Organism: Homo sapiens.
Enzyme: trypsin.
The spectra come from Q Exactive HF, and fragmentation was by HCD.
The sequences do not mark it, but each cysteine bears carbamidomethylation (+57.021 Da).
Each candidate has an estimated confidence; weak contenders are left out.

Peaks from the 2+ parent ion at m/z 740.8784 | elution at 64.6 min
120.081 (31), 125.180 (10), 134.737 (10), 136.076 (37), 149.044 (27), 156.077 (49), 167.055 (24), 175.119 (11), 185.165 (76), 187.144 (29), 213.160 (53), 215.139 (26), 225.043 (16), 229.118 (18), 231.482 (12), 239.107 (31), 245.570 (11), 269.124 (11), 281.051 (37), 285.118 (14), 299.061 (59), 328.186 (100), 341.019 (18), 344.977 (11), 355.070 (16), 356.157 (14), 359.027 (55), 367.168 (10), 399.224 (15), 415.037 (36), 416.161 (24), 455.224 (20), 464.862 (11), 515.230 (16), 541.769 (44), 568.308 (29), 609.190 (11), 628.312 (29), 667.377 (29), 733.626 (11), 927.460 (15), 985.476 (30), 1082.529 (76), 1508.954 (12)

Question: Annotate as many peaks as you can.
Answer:
m/z 156.077: y1 +H
m/z 285.118: y2 +E
m/z 416.161: y3 +M
m/z 515.230: y4 +V
m/z 628.312: y5 +L
m/z 985.476: y10
m/z 1082.529: y11 +P
m/z 541.769: y11^2+
m/z 213.160: b2 +VL
m/z 328.186: b3 +D
m/z 399.224: b4 +A
m/z 185.165: a2
m/z 229.118: internal-LD
m/z 269.124: internal-PGGG
m/z 356.157: internal-PGGGS
m/z 455.224: internal-PGGGSV

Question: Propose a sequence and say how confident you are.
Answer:
1) VLDAPGGGSVLVMEH - 99%

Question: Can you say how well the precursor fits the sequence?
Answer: Expected m/z 740.8769; deviation +2.1 ppm.

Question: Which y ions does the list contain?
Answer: y1, y2, y3, y4, y5, y10 and y11.